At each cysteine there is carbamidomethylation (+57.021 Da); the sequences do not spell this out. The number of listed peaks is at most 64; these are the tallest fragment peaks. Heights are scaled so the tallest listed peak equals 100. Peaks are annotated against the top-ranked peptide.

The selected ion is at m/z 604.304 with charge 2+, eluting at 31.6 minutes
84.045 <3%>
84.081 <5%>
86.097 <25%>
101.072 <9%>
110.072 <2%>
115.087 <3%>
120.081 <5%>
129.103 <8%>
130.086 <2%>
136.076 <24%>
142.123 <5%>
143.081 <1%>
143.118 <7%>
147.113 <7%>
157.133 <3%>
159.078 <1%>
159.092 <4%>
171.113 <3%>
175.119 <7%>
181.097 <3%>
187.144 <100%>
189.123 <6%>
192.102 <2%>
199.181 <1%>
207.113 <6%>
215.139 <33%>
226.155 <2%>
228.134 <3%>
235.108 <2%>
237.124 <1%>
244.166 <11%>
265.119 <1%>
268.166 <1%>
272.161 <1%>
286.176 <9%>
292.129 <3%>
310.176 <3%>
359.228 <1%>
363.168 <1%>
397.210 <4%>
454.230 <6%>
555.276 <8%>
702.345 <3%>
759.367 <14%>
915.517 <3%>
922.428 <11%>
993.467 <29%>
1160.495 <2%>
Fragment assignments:
147.113: y1+
310.176: y2+
397.210: y3+
454.230: y4+
555.276: y5+
702.345: y6+
759.367: y7+
922.428: y8+
993.467: y9+
215.139: b2+
286.176: b3+
129.103: y1-H2O+
130.086: y1-NH3+
268.166: b3-H2O+
187.144: a2+
159.078: int(TG)
207.113: int(AY-CO)
235.108: int(AY)
292.129: int(AYG)
363.168: int(GFTG)
84.081: imm(K-NH3)
86.097: imm(L/I)
120.081: imm(F)
136.076: imm(Y)
Suggested sequence: TIAYGFTGSYK [near certain, 99%]
Chemical formula: C57H82N12O17
Cleavages seen: 9 of 10
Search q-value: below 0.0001
Protein's organism: Myxococcus xanthus
Precursor neutral mass: 1206.593 Da

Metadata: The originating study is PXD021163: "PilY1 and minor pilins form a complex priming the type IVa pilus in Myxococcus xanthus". The sample material stems from Myxococcus xanthus DK 1622. Sample details: strain: DK1622 derivative. Protease used: trypsin. Recorded on Q Exactive.